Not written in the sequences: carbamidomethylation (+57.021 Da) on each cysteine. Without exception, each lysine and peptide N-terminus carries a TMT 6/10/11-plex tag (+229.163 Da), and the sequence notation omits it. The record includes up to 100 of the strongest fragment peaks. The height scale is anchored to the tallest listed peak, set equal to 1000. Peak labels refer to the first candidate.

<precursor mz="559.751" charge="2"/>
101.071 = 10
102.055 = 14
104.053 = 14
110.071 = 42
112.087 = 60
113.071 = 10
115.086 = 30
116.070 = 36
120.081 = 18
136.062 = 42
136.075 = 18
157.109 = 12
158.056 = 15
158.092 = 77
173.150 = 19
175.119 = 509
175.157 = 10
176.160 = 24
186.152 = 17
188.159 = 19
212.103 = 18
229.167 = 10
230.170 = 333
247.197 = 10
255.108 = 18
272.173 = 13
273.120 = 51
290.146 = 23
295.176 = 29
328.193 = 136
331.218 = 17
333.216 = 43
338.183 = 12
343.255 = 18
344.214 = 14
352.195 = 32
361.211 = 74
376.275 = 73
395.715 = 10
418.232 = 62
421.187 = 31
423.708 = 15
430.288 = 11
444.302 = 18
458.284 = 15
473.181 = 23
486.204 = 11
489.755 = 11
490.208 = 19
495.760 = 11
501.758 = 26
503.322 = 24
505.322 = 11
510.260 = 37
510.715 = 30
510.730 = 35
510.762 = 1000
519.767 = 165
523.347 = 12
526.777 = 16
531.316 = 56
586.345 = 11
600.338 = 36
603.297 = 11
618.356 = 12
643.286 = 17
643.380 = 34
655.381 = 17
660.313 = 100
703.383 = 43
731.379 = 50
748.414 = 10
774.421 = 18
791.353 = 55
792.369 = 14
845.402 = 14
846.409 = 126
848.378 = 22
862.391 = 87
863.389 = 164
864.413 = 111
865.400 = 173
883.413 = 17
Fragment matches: y(1) at 175.119; y(2) at 290.146; y(3) at 421.187; b(1) at 361.211; b(2) at 418.232; b(3) at 531.316; y(1)-H2O at 157.109; y(1)-NH3 at 158.092; y(2)-NH3 at 273.120; y(4)-H3PO4 at 490.208; y(5)-H3PO4 at 603.297; y(6)-H3PO4 at 660.313; b(4)-H3PO4 at 600.338; b(5)-H3PO4 at 731.379; b(6)-H3PO4 at 846.409; a(1) at 333.216; a(3) at 503.322; p-H3PO4++ at 510.762; imm M at 104.053; imm R-NH3 at 112.087; cleaved tag at 230.170
Interpretation: MGLS[Phospho]MDR [secure, 99%]
Theoretical neutral mass: 1117.4864 Da | Backbone bonds with an ion: 6 of 6 | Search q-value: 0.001 | Neutral mass: 1117.487 Da | Residues the ladder does not order: none

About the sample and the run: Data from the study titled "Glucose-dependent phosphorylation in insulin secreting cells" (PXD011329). This sample is of Rattus norvegicus origin. Experimental condition: strain: INS-1E; material: cell lysate; medium: Krebs-Ringer bicarbonate HEPES buffer; extract: TiO2 phosphopeptide-enriched; multiplexed conditions: high glucose 16.7 mM and low glucose 2.5 mM at 5, 30 and 60 min. The proteins were cleaved with trypsin. Recorded on LTQ Orbitrap Elite.